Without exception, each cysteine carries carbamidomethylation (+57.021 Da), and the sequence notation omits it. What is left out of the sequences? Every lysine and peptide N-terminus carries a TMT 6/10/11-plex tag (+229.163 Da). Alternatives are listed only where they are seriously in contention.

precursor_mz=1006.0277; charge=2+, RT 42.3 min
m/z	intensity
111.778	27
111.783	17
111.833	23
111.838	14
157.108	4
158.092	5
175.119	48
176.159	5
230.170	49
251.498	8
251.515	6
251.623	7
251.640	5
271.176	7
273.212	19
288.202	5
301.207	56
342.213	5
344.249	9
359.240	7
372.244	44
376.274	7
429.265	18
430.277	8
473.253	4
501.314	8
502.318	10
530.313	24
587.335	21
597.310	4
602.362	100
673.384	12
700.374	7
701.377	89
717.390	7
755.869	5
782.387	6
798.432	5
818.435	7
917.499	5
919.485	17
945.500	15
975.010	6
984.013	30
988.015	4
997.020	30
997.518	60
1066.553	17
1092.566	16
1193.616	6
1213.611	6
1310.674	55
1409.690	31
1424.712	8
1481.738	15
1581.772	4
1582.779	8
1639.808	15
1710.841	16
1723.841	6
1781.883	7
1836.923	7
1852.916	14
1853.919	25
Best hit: AAGTGNPFFTTDTAAALR (0.99)
Elemental formula: C86[13C]4H140N23[15N]O28
Theoretical neutral mass: 2010.0373 Da
Matched intensity: 80%
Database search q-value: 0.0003
Protein: Uridylate kinase (pyrH, A0ABX6NEZ3)
Species: Oceanidesulfovibrio marinus
Observed mass: 2010.041 Da
Cleavage: one end was not made by the enzyme
Order taken from the database: none
What each peak is: 175.119 y1 +R, 288.202 y2 +L, 359.240 y3 +A, 430.277 y4 +A, 501.314 y5 +A, 602.362 y6 +T, 717.390 y7 +D, 818.435 y8 +T, 919.485 y9 +T, 1066.553 y10 +F, 1213.611 y11 +F, 1310.674 y12 +P, 1424.712 y13 +N, 1481.738 y14 +G, 1582.779 y15 +T, 1639.808 y16 +G, 1710.841 y17 +A, 301.207 b1 +A, 372.244 b2 +A, 429.265 b3 +G, 530.313 b4 +T, 587.335 b5 +G, 701.377 b6 +N, 798.432 b7 +P, 945.500 b8 +F, 1092.566 b9 +F, 1193.616 b10 +T, 1409.690 b12 +TD, 1581.772 b14 +TA, 1723.841 b16 +AA, 1836.923 b17 +L, 157.108 y1-H2O, 158.092 y1-NH3, 271.176 y2-NH3, 342.213 y3-NH3, 273.212 a1, 344.249 a2, 502.318 a4, 673.384 a6, 917.499 a8, 997.020 precursor-H2O(2+), 997.518 precursor-NH3(2+), 230.170 tag ion

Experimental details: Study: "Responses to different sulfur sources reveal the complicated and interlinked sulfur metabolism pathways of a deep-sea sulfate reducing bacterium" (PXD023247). The origin of the sample is Oceanidesulfovibrio marinus. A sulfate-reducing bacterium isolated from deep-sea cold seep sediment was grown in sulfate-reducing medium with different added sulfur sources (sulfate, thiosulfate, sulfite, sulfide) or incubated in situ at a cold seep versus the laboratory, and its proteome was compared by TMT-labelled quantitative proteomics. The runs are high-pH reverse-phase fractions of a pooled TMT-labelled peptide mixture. Sample details: run type: fraction series; strain: CS1; material: cells. The sample was digested using trypsin. MS instrument: Q Exactive Plus | fragmentation: HCD.